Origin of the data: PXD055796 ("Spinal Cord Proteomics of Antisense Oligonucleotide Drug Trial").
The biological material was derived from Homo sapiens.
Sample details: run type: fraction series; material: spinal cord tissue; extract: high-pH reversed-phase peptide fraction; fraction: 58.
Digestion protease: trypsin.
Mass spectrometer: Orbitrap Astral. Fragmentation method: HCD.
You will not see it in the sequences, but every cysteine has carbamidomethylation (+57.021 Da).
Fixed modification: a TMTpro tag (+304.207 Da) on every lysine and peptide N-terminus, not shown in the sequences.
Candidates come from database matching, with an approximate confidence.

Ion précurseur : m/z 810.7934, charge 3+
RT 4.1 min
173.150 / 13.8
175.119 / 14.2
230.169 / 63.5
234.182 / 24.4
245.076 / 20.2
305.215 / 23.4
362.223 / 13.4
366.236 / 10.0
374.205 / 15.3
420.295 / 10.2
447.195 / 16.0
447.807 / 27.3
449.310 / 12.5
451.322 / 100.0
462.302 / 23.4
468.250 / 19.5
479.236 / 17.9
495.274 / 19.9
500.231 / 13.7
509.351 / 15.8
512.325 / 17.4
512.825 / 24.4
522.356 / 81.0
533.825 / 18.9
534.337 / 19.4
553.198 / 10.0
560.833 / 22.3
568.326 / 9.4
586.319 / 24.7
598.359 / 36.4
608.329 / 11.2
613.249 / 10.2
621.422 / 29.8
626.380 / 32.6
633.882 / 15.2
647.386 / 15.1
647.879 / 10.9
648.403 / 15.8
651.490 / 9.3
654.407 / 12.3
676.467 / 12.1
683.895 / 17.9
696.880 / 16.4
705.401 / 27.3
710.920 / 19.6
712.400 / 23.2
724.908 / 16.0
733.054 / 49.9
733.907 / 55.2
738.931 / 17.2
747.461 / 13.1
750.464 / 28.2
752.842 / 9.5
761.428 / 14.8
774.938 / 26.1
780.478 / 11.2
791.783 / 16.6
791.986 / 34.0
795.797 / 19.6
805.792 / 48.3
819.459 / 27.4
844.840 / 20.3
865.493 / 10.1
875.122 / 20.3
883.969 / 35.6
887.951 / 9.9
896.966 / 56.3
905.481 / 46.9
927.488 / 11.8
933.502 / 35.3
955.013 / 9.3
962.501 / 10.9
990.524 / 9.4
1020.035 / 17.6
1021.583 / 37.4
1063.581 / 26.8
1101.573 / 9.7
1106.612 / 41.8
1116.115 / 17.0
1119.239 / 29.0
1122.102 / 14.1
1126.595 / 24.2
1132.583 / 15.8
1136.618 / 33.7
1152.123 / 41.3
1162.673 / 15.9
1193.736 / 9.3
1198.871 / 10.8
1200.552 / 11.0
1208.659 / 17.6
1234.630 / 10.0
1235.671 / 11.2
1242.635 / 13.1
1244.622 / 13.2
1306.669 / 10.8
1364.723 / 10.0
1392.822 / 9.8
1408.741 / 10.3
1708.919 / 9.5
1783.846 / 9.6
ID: R[Deamidated]KGDEVDGVDEVAK
Posterior probability: 0.80
Next best: anything else, probability 0.20
Identified fragments: 305.215 = whole tag; 447.807 = b(2)^2; 451.322 = y(1); 462.302 = b(1); 522.356 = y(2); 533.825 = b(4)^2; 598.359 = b(5)^2; 621.422 = y(3); 647.879 = b(6)^2; 696.880 = b(7)-17^2; 705.401 = b(7)^2; 724.908 = b(8)-18^2; 733.907 = b(8)^2; 750.464 = y(4); 774.938 = b(9)-17^2; 865.493 = y(5); 896.966 = b(11)-17^2; 905.481 = b(11)^2; 955.013 = b(12)^2; 990.524 = b(13)^2; 1021.583 = y(7); 1136.618 = y(8); 1235.671 = y(9); 1364.723 = y(10)